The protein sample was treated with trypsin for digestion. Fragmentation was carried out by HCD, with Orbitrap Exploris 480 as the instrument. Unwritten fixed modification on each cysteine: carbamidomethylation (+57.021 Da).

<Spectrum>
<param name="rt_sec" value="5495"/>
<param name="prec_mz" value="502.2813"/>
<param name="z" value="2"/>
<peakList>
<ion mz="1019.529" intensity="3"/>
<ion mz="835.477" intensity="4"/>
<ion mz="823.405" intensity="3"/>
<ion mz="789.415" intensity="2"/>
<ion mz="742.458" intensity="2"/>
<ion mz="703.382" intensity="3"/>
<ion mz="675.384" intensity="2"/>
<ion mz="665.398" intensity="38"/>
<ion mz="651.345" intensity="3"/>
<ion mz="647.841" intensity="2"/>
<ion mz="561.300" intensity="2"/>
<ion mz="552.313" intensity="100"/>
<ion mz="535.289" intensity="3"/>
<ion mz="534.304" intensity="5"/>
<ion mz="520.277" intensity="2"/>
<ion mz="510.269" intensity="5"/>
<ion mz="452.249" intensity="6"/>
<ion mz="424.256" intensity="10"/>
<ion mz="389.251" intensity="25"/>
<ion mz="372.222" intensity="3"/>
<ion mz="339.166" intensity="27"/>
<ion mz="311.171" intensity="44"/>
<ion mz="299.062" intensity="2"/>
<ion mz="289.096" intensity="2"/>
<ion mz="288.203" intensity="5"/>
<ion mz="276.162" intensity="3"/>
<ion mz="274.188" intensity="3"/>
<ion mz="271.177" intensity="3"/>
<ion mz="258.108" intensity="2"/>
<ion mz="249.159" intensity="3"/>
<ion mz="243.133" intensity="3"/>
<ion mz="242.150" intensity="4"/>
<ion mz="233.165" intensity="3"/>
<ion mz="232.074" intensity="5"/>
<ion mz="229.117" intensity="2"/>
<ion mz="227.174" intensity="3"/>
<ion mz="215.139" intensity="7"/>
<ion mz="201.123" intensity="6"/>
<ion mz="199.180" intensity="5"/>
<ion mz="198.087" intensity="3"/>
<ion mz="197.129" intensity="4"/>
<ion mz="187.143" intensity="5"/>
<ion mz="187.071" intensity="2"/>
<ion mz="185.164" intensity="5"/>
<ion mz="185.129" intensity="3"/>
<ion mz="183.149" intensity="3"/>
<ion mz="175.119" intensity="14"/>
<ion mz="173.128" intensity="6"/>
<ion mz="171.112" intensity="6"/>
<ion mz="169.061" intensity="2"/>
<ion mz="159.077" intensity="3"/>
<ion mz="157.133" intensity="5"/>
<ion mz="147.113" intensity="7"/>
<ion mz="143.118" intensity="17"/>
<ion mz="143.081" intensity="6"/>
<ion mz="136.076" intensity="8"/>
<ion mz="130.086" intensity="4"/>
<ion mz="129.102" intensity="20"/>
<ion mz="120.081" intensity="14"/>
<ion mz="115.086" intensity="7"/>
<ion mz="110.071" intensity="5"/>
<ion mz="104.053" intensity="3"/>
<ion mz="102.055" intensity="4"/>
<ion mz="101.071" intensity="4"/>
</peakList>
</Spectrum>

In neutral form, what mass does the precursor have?
1002.548 Da, from (m/z − 1.00728) × 2.

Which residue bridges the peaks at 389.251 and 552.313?
They sit 163.062 apart, and that matches tyrosine (Y) (residue mass 163.063).

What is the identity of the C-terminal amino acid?
It is arginine (R).

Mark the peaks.
175.119: y(1) +R; 288.203: y(2) +L; 389.251: y(3) +T; 552.313: y(4) +Y; 665.398: y(5) +I; 169.061: b(2) +[-17.0265]-QG; 339.166: b(4) +GL; 452.249: b(5) +I; 271.177: y(2)-17; 372.222: y(3)-17; 534.304: y(4)-18; 535.289: y(4)-17; 198.087: a(3); 311.171: a(4); 424.256: a(5); 143.118: internal GL-28; 171.112: internal GL; 187.143: internal TL-28; 197.129: internal TL-18; 199.180: internal LI-28; 215.139: internal TL; 227.174: internal LI; 101.071: immonium Q; 136.076: immonium Y

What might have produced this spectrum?
[-17.0265]-QGGLIYTLR (high, 99%)